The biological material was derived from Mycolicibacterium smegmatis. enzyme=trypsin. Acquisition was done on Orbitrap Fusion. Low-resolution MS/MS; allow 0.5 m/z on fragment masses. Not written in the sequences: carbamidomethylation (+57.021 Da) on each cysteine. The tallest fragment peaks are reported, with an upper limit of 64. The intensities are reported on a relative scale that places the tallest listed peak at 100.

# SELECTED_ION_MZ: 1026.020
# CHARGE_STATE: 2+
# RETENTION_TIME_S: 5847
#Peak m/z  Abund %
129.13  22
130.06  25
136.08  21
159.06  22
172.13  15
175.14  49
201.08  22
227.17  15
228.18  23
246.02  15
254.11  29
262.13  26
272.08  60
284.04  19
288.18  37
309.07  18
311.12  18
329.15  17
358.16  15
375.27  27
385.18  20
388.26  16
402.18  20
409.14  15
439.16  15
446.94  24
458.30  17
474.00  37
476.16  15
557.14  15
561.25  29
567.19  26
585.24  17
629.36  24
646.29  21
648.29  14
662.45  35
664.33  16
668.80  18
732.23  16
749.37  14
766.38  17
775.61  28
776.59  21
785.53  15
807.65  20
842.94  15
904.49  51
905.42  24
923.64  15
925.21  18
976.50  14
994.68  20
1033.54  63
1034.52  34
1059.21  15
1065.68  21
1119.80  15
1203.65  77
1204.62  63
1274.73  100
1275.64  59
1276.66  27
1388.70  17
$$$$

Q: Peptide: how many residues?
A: Number of residues: 19.

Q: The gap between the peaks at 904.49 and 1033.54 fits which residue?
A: Observed 129.05, residue mass 129.04, matched to glutamate (E).

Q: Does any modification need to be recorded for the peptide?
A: Modified: yes (oxidation on M6).

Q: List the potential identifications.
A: STTLNM[Oxidation]IAGLEEITSGELR (confidence 99%)

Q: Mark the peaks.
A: y(1) at 175.14 | y(2) at 288.18 | y(5) at 561.25 | y(6) at 662.45 | y(8) at 904.49 | y(9) at 1033.54 | y(11) at 1203.65 | y(12) at 1274.73 | b(6) at 664.33 | b(3)-18 at 272.08 | b(4)-18 at 385.18 | b(6)-18 at 646.29 | a(3) at 262.13 | a(4) at 375.27 | a(7) at 749.37 | y(9)+i at 1034.52 | y(11)+i at 1204.62 | y(12)+i at 1275.64

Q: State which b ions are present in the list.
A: b6.